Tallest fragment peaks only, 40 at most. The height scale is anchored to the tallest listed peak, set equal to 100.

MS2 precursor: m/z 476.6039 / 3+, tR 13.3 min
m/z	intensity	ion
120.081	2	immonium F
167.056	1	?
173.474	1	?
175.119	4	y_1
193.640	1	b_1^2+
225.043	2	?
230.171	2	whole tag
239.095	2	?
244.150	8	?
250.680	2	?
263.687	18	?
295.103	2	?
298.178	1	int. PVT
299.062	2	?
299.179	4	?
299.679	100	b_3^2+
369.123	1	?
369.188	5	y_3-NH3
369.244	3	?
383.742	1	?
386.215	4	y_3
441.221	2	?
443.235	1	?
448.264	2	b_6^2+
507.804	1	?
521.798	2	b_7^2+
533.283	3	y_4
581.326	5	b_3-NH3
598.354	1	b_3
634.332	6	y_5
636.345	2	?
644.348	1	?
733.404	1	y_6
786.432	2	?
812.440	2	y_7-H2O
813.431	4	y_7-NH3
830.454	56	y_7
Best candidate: [TMT6plex]-RPDPVTFPNR
Estimated probability: 0.99
Alternative assignments: n/a
Monoisotopic mass: 1426.7884 Da | Error: +1.0 ppm | Intensity explained: 78% | Backbone bonds with an ion: 7 of 9 | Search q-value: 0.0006 | Precursor neutral mass: 1426.790 Da | Termini: one end was not made by the enzyme

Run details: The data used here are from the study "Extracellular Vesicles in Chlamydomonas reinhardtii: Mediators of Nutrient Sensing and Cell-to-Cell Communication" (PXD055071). organism=Chlamydomonas reinhardtii. The proteins had been digested by trypsin. Setup: Orbitrap Fusion, HCD.